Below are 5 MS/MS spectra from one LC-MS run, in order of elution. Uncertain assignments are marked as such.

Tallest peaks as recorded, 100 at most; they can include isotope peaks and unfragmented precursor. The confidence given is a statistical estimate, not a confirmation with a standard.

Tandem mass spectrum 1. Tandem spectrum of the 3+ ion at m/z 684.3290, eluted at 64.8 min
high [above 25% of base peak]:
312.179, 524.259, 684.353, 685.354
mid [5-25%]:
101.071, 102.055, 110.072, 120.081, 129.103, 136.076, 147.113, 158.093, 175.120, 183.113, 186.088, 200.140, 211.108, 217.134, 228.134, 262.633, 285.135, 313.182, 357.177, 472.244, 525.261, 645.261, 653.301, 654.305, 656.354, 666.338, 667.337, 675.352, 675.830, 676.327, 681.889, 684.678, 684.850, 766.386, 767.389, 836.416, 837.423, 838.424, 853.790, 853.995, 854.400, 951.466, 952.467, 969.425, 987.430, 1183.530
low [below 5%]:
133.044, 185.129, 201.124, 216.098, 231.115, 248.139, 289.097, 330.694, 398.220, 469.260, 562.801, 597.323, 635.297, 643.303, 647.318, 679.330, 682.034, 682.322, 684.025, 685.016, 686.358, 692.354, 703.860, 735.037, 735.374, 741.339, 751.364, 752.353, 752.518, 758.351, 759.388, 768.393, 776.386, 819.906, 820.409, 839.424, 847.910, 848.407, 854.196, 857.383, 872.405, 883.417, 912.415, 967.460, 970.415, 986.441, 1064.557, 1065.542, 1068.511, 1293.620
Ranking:
#1 LNEC(cam)QLNN(deam)LNALEPDHR - tentative, 55%
#2 LNEC(cam)QLN(deam)NLNALEPDHR - tentative, 40%
The site of the modification is ambiguous.
Precursor neutral mass: 2049.965 Da
Ion assignments for the leading candidate: 175.120 = y1, 312.179 = y2, 524.259 = y4, 262.633 = y4++, 653.301 = y5, 766.386 = y6, 837.423 = y7, 951.466 = y8, 1064.557 = y9, 1293.620 = y11, 647.318 = y11++, 703.860 = y12++, 847.910 = y14++, 912.415 = y15++, 228.134 = b2, 357.177 = b3, 645.261 = b5, 758.351 = b6, 987.430 = b8, 158.093 = y1-NH3, 635.297 = y5-H2O, 211.108 = b2-NH3, 200.140 = a2, 185.129 = internal AL, 186.088 = internal NA, 289.097 = internal C(cam)Q, 101.071 = imm(Q), 102.055 = imm(E), 110.072 = imm(H), 133.044 = imm(C(cam)), 313.182 = y2 13C, 525.261 = y4 13C, 654.305 = y5 13C, 767.389 = y6 13C, 768.393 = y6 13C2, 838.424 = y7 13C, 839.424 = y7 13C2, 848.407 = y14++ 13C, 952.467 = y8 13C

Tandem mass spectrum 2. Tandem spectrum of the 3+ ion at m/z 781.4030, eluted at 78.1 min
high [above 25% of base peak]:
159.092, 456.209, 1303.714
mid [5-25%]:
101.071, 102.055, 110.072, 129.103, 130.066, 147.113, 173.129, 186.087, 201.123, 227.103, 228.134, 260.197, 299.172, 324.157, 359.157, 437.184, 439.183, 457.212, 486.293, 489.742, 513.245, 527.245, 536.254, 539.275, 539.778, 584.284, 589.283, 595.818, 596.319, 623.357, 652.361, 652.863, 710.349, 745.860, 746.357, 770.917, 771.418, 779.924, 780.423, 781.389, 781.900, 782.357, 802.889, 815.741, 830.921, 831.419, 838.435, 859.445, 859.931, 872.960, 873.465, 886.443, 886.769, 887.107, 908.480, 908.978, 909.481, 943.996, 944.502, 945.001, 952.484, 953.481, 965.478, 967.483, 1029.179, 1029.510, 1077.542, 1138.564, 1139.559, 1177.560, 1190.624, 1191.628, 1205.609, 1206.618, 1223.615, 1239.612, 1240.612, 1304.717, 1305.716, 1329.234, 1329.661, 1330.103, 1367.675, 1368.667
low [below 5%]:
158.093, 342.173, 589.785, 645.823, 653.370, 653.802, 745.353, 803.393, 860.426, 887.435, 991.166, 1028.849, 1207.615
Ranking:
#1 RAVDAQHEAVILPSAWAAPPEN - fairly confident, 90%
Chemical formula: C104H160N30O32 | Calculated monoisotopic mass: 2341.1815 Da | Explained intensity: 53% | Bonds covered: 8 of 21 | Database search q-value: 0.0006 | Precursor neutral mass: 2341.187 Da
Ion assignments: 359.157 = y3, 456.209 = y4, 527.245 = y5, 489.742 = b9++, 1077.542 = b10, 539.275 = b10++, 1190.624 = b11, 595.818 = b11++, 1303.714 = b12, 652.361 = b12++, 872.960 = b16++, 908.480 = b17++, 943.996 = b18++, 439.183 = y4-NH3, 770.917 = b15-H2O++, 227.103 = internal PE, 324.157 = internal PPE, 513.245 = internal PSAWA, 584.284 = internal PSAWAA, 101.071 = imm(Q), 102.055 = imm(E), 110.072 = imm(H), 159.092 = imm(W), 457.212 = y4 13C, 539.778 = b10++ 13C, 596.319 = b11++ 13C, 652.863 = b12++ 13C, 653.370 = b12++ 13C2, 771.418 = b15-H2O++ 13C, 873.465 = b16++ 13C, 908.978 = b17++ 13C, 909.481 = b17++ 13C2, 944.502 = b18++ 13C, 945.001 = b18++ 13C2, 1191.628 = b11 13C, 1304.717 = b12 13C, 1305.716 = b12 13C2

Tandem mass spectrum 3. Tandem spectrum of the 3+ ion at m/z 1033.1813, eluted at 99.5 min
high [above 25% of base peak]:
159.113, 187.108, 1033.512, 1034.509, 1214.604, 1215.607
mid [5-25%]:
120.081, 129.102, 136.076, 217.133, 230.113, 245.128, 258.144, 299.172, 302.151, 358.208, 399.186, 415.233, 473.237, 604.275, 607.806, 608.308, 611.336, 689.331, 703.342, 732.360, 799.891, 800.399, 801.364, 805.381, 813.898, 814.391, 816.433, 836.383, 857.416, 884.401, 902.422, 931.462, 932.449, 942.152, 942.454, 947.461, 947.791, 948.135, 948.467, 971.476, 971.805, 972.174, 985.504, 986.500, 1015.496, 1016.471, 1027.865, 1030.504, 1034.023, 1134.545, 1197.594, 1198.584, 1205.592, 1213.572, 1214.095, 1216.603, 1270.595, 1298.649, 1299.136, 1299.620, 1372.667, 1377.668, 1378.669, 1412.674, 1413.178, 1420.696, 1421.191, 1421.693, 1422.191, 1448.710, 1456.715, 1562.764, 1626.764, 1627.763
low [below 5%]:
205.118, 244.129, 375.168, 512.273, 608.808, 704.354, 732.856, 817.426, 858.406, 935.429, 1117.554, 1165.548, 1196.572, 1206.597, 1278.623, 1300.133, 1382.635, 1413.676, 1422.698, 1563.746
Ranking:
#1 SVAPFGLC(cam)FNSNKINAYPSVDLVMDKPN - confident, 99%
Chemical formula: C138H213N35O42S2 | Calculated monoisotopic mass: 3096.5049 Da | Explained intensity: 49% | Bonds covered: 15 of 27 | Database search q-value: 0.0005 | Precursor neutral mass: 3096.522 Da
Ion assignments: 230.113 = y2, 358.208 = y3, 473.237 = y4, 604.275 = y5, 703.342 = y6, 816.433 = y7, 931.462 = y8, 1117.554 = y10, 1214.604 = y11, 607.806 = y11++, 1377.668 = y12, 689.331 = y12++, 1448.710 = y13, 1562.764 = y14, 1213.572 = y21++, 1420.696 = y25++, 947.461 = y25+++, 187.108 = b2, 258.144 = b3, 942.454 = b17++, 1197.594 = y11-NH3, 814.391 = b8-H2O, 159.113 = a2, 217.133 = internal PF-CO, 244.129 = internal DK, 245.128 = internal PF, 299.172 = internal INA, 302.151 = internal PFG, 375.168 = internal MDK, 399.186 = internal PSVD, 415.233 = internal VAPF, 512.273 = internal PSVDL, 611.336 = internal PSVDLV, 120.081 = imm(F), 136.076 = imm(Y), 608.308 = y11++ 13C, 608.808 = y11++ 13C2, 947.791 = y25+++ 13C, 1215.607 = y11 13C, 1216.603 = y11 13C2, 1378.669 = y12 13C, 1421.191 = y25++ 13C, 1421.693 = y25++ 13C2, 1422.191 = y25++ 13C3

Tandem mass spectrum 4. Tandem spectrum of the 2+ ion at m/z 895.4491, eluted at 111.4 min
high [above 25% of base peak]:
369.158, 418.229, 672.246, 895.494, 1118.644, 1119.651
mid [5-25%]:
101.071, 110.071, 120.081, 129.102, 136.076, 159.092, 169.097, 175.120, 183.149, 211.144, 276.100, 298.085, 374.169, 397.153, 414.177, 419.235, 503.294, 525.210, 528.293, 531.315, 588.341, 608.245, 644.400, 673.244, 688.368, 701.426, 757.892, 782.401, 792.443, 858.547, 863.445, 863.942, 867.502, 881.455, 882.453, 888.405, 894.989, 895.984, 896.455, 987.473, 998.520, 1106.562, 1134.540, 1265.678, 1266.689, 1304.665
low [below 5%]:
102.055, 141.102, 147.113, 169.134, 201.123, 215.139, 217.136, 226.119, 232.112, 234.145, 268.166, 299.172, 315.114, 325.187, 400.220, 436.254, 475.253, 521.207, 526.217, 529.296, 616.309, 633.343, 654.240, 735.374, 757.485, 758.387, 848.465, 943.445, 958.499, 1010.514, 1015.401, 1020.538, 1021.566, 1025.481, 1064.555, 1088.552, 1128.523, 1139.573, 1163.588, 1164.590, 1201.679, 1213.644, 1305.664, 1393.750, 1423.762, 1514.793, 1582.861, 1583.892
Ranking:
#1 C(pyrocam)GPVQM(ox)PYTLLLPSSK - leaning, 70%
Precursor neutral mass: 1788.884 Da
Ion assignments: 147.113 = y1, 234.145 = y2, 418.229 = y4, 531.315 = y5, 644.400 = y6, 757.485 = y7, 1118.644 = y10, 1265.678 = y11, 633.343 = y11++, 1393.750 = y12, 298.085 = b3, 397.153 = b4, 525.210 = b5, 672.246 = b6, 129.102 = y1-H2O, 400.220 = y4-H2O, 1201.679 = y11-CH4SO, 688.368 = y12-H2O++, 608.245 = b6-CH4SO, 654.240 = b6-H2O, 1015.401 = b9-H2O, 369.158 = a4, 863.445 = parent-CH4SO++, 183.149 = internal LP-CO, 211.144 = internal LP, 215.139 = internal TL, 276.100 = internal QM(ox), 325.187 = internal PVQ, 475.253 = internal PYTL, 588.341 = internal PYTLL, 701.426 = internal PYTLLL, 101.071 = imm(Q), 136.076 = imm(Y), 419.235 = y4 13C, 526.217 = b5 13C, 673.244 = b6 13C, 863.942 = parent-CH4SO++ 13C, 1119.651 = y10 13C, 1266.689 = y11 13C

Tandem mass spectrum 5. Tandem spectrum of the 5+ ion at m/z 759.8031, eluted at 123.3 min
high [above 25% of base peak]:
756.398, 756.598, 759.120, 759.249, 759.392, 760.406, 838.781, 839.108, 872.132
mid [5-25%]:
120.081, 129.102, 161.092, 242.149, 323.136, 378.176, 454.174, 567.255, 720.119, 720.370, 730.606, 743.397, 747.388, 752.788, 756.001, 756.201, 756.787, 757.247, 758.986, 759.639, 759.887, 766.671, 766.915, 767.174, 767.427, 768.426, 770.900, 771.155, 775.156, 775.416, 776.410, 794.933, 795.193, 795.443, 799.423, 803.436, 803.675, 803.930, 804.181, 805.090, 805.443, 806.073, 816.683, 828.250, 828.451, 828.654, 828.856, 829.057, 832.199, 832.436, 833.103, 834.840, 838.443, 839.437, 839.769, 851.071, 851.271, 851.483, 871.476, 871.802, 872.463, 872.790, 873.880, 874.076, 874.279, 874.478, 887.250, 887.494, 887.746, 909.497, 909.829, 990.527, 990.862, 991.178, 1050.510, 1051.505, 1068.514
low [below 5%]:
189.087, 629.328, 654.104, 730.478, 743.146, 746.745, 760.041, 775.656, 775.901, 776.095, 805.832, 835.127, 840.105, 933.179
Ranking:
#1 QPNMILQGDAIVTSSGKLQLNKVDEN(deam)GTPKPSSLGR picked at isotope +1 - leaning, 65%
#2 QPNMILQGDAIVTSSGKLQLN(deam)KVDEN(deam)GTPKPSSLGR - doubtful, 10%
Precursor neutral mass: 3793.979 Da (M+1 peak)
Ion assignments for the leading candidate: 776.095 = y22+++, 805.090 = y23+++, 838.781 = y24+++, 871.802 = y25+++, 909.497 = y26+++, 933.179 = y27+++, 990.527 = y29+++, 1068.514 = b10, 720.370 = y14-H2O++, 323.136 = b3-NH3, 454.174 = b4-NH3, 567.255 = b5-NH3, 1050.510 = b10-H2O, 756.001 = parent-H2O^5, 756.201 = parent-NH3^5, 756.398 = parent-NH3^5 13C, 756.598 = parent-NH3^5 13C2, 839.108 = y24+++ 13C, 839.437 = y24+++ 13C2, 839.769 = y24+++ 13C3, 872.132 = y25+++ 13C, 872.463 = y25+++ 13C2, 909.829 = y26+++ 13C, 990.862 = y29+++ 13C, 1051.505 = b10-H2O 13C

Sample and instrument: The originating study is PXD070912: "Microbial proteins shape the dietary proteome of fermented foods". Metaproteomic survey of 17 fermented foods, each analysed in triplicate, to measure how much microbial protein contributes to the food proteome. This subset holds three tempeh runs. Sample details: material: tempeh; extract: SDS lysate, S-Trap tryptic peptides. Protease used: trypsin. How were the spectra acquired? On Orbitrap Exploris 480, using HCD.